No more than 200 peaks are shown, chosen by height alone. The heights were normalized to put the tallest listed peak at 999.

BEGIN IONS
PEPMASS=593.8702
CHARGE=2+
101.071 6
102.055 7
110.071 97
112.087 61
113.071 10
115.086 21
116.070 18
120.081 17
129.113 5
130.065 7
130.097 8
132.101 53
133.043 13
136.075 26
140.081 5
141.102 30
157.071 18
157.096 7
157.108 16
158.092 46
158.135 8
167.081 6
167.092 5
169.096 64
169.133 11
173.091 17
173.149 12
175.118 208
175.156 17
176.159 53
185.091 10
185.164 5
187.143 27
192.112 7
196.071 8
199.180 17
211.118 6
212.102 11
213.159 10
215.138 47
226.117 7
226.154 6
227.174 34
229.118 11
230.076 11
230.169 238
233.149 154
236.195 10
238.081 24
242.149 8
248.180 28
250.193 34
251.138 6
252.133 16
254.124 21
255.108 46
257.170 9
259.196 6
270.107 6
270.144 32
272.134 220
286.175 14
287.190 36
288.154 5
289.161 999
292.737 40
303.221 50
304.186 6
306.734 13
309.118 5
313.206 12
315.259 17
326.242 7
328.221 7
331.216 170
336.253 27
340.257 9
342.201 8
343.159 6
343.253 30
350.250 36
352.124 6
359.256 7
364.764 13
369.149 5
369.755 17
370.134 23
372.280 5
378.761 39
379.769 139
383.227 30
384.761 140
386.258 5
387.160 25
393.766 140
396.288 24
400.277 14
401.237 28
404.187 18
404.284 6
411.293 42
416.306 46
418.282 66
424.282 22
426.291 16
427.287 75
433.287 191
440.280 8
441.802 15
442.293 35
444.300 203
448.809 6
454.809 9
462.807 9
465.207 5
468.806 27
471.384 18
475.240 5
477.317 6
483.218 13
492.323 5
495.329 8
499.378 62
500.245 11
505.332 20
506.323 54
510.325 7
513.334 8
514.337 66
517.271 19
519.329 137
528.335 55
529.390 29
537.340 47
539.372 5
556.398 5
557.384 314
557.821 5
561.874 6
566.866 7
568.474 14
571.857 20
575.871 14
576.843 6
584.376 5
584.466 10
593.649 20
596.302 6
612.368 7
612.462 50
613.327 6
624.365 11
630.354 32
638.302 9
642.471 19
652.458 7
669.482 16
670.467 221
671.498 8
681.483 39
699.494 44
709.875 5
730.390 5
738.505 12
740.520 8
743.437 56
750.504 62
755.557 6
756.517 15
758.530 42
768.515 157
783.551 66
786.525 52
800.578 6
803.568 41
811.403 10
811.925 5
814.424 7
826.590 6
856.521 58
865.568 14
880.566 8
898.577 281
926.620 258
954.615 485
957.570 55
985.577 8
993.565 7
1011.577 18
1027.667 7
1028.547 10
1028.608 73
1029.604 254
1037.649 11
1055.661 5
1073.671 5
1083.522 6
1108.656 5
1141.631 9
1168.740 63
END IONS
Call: (tmt)-TIIILDNR (confidence 99%)
Chemical formula: C50[13C]4H96N13[15N]O15
Calculated mass: 1185.7284 Da
Precursor mass error: -2.2 ppm
Protein: Mitochondrial import inner membrane translocase subunit Tim21 (NEMVEDRAFT_v1g245816, A7SK73)
Protein positions: 244-251
Protein's organism: Nematostella vectensis
Measured neutral mass: 1185.726 Da
Matched peaks: 112.087 (R-NH3 immonium), 129.113 (R immonium), 157.108 (y1-H2O+), 158.092 (y1-NH3+), 175.118 (y1+), 230.169 (cleaved tag), 272.134 (y2-NH3+), 289.161 (y2+), 303.221 (a1+), 331.216 (b1+), 340.257 (int III), 342.201 (int ILD), 343.159 (int LDN), 387.160 (y3-NH3+), 404.187 (y3+), 416.306 (a2+), 426.291 (b2-H2O+), 444.300 (b2+), 500.245 (y4-NH3+), 517.271 (y4+), 529.390 (a3+), 539.372 (b3-H2O+), 557.384 (b3+), 613.327 (y5-NH3+), 630.354 (y5+), 642.471 (a4+), 652.458 (b4-H2O+), 670.467 (b4+), 743.437 (y6+), 755.557 (a5+), 783.551 (b5+), 856.521 (y7+), 880.566 (b6-H2O+), 898.577 (b6+)

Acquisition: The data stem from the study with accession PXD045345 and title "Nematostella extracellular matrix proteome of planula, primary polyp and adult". Species: Nematostella vectensis. Sample conditions: material: decellularized mesoglea (extracellular matrix). Digested with trypsin. Acquired on Q Exactive.